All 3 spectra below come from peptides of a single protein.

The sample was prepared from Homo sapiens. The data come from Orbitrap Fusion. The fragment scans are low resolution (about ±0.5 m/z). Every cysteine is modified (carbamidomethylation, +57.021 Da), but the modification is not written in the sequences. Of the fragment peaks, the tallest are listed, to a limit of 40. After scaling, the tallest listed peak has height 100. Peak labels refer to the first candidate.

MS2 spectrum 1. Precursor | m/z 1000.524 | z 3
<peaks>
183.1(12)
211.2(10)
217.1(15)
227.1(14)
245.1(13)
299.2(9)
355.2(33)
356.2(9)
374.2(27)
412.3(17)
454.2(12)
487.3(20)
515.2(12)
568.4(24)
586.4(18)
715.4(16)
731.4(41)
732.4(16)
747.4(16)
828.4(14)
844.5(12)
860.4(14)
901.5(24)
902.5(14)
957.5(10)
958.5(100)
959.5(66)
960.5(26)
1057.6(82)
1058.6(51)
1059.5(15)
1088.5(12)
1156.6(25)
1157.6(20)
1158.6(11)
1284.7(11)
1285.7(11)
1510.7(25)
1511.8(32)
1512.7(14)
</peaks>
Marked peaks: 217.1 a2; 227.1 b2-H2O; 245.1 b2; 299.2 y2; 374.2 b3; 412.3 y3; 454.2 b4-NH3; 568.4 y5; 731.4 y6; 732.4 y6 M+1; 747.4 b6; 844.5 y7; 860.4 b7; 901.5 y8; 902.5 y8 M+1; 958.5 y9; 1057.6 y10; 1058.6 y10 M+1; 1088.5 b9; 1156.6 y11; 1157.6 y11 M+1; 1284.7 y12; 1285.7 y12 M+1; 1510.7 y14
Proposed sequence: LMEPIYLVEIQCPEQVVGGIYGVLNR[Label:13C(6)15N(4)] (99%)

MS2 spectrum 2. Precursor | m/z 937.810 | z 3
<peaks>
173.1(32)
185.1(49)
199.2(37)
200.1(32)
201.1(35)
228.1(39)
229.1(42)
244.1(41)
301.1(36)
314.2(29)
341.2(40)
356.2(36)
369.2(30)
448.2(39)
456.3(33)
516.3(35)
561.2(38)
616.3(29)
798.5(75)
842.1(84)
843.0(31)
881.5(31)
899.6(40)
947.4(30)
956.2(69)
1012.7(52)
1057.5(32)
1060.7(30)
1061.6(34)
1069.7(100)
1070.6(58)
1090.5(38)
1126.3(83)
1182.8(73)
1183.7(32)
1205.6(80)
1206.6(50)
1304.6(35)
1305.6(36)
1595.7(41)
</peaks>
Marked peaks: 173.1 b2; 185.1 y1; 244.1 b3; 301.1 b4; 369.2 y3; 448.2 b5; 561.2 b6; 798.5 y15++; 842.1 y16++; 899.6 y17++; 947.4 y18-NH3++ or y18-H2O++; 956.2 y18++; 1012.7 y19++; 1060.7 y20-H2O++; 1069.7 y20++; 1090.5 y10; 1126.3 y21++; 1182.8 y22++; 1205.6 y11; 1206.6 y11 M+1; 1304.6 y12; 1595.7 y15
Proposed sequence: DGAGFLINLIDSPGHVDFSSEVTAALR[Label:13C(6)15N(4)] (99%)

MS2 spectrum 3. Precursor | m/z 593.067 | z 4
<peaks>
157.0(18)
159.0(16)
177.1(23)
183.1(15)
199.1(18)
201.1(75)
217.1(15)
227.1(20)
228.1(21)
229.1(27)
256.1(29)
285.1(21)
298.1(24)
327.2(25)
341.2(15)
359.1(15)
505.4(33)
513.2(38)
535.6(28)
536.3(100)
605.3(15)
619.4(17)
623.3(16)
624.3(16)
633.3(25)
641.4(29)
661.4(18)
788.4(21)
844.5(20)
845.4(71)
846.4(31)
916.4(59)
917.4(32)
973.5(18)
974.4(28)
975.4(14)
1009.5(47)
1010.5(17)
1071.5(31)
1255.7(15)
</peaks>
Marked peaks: 157.0 b2; 159.0 immonium W; 256.1 y2; 285.1 b3; 327.2 y3; 513.2 y4; 619.4 b11-H2O++; 623.3 y5-H2O; 624.3 y5-NH3; 641.4 y5; 788.4 y6; 845.4 y7; 846.4 y7 M+1; 916.4 y8; 1255.7 b11
Proposed sequence: GVQYLNEIK[Label:13C(6)15N(2)]DSVVAGFQWATK[Label:13C(6)15N(2)] (99%)

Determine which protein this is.
Elongation factor 2 (EEF2, P13639).

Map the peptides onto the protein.
DGAGFLINLIDSPGHVDFSSEVTAALR (94-120), GVQYLNEIKDSVVAGFQWATK (668-688), LMEPIYLVEIQCPEQVVGGIYGVLNR (740-765).

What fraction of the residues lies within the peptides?
The sequence coverage is 74 of 858 residues, equal to 9%.